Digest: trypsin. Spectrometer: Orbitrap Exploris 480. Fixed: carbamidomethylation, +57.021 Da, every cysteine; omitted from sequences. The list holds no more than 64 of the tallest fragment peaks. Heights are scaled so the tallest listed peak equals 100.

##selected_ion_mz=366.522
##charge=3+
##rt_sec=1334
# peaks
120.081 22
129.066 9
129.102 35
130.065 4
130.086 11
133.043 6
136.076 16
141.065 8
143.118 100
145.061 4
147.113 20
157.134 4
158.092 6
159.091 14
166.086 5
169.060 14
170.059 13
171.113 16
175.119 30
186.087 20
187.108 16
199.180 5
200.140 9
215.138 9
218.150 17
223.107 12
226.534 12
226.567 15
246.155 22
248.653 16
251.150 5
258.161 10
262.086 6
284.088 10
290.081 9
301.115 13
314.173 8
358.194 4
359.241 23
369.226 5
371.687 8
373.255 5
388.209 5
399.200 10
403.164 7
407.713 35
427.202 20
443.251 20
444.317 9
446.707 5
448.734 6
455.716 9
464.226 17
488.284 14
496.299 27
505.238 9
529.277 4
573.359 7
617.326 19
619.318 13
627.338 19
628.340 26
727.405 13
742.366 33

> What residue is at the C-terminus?
Arginine, written R.

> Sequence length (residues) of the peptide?
Number of residues: 10.

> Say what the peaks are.
175.119 = y(1); 246.155 = y(2); 359.241 = y(3); 496.299 = y(4); 248.653 = y(4)^2; 627.338 = y(5); 314.173 = y(5)^2; 742.366 = y(6); 371.687 = y(6)^2; 464.226 = y(8)^2; 171.113 = b(2); 158.092 = y(1)-17; 427.202 = y(7)-17^2; 455.716 = y(8)-17^2; 143.118 = a(2); 200.140 = a(3); 186.087 = internal-GQ; 251.150 = internal-HI; 301.115 = internal-GQD

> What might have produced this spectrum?
1. AVGQDMHIAR: 99%

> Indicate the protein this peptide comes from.
ABC transporter permease (CBS1_05980, A0ABX5QT86), residues 224 to 233.

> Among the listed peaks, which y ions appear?
y1, y2, y3, y4, y5, y6 and y8.